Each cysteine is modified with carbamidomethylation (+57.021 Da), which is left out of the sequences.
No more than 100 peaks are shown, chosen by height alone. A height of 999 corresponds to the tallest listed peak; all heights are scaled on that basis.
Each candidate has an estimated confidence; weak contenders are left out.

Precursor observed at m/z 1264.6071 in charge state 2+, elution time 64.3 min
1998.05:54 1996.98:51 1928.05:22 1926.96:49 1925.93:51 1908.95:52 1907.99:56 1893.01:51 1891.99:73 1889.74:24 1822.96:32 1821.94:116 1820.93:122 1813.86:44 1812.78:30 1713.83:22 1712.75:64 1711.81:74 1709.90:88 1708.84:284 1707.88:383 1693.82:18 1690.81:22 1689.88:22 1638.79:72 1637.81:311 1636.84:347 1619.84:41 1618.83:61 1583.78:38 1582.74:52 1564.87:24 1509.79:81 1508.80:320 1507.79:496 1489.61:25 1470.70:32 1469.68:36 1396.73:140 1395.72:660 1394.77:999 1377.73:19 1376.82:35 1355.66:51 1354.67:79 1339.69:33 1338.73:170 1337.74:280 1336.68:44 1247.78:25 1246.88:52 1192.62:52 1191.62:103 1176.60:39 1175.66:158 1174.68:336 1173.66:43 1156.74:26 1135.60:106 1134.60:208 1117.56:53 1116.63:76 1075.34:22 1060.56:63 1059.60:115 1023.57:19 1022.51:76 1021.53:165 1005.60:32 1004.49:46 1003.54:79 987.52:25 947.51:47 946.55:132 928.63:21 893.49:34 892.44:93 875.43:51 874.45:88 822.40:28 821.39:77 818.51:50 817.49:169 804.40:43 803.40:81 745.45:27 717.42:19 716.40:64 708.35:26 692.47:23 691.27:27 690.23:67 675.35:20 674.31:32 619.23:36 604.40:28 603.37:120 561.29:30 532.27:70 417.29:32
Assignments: 417.29 y3 +LER, 532.27 y4 +D, 603.37 y5 +A, 716.40 y6 +L, 817.49 y7 +T, 946.55 y8 +E, 1059.60 y9 +L, 1174.68 y10 +D, 1337.74 y11 +Y, 1394.77 y12 +G, 1507.79 y13 +L, 1636.84 y14 +E, 1707.88 y15 +A, 1820.93 y16 +L, 1891.99 y17 +A, 708.35 b6, 821.39 b7 +L, 892.44 b8 +A, 1021.53 b9 +E, 1134.60 b10 +L, 1191.62 b11 +G, 1354.67 b12 +Y, 1469.68 b13 +D, 1582.74 b14 +L, 1711.81 b15 +E, 1812.78 b16 +T, 1925.93 b17 +L, 1996.98 b18 +A, 1376.82 y12-H2O, 1618.83 y14-H2O, 1689.88 y15-H2O, 619.23 b5-H2O, 690.23 b6-H2O, 803.40 b7-H2O, 874.45 b8-H2O, 1003.54 b9-H2O, 1116.63 b10-H2O, 1173.66 b11-H2O, 1336.68 b12-H2O, 1564.87 b14-H2O, 1693.82 b15-H2O, 1907.99 b17-H2O, 604.40 y5 isotope, 717.42 y6 isotope, 818.51 y7 isotope, 822.40 b7 isotope, 893.49 b8 isotope, 947.51 y8 isotope, 1022.51 b9 isotope, 1060.56 y9 isotope, 1135.60 b10 isotope, 1175.66 y10 isotope, 1192.62 b11 isotope, 1338.73 y11 isotope, 1355.66 b12 isotope, 1395.72 y12 isotope, 1470.70 b13 isotope, 1508.80 y13 isotope, 1583.78 b14 isotope, 1637.81 y14 isotope, 1708.84 y15 isotope, 1712.75 b15 isotope, 1821.94 y16 isotope, 1893.01 y17 isotope, 1926.96 b17 isotope, 1998.05 b18 isotope
Candidates, best first:
  ESYQEALAELGYDLETLADLER (0.99)
Elemental formula: C110H170N26O42 | Precursor mass error: +1.2 ppm | Intensity explained: 86% | Cleavages seen: 15 of 21 | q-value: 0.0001 | Precursor neutral mass: 2527.200 Da

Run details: Derived from Chlamydomonas reinhardtii. Conditions of this sample: run type: fraction series; material: whole cells; fraction: 50. Enzyme: trypsin. Peptides were fragmented with CID. Fragment tolerance: 0.5 m/z.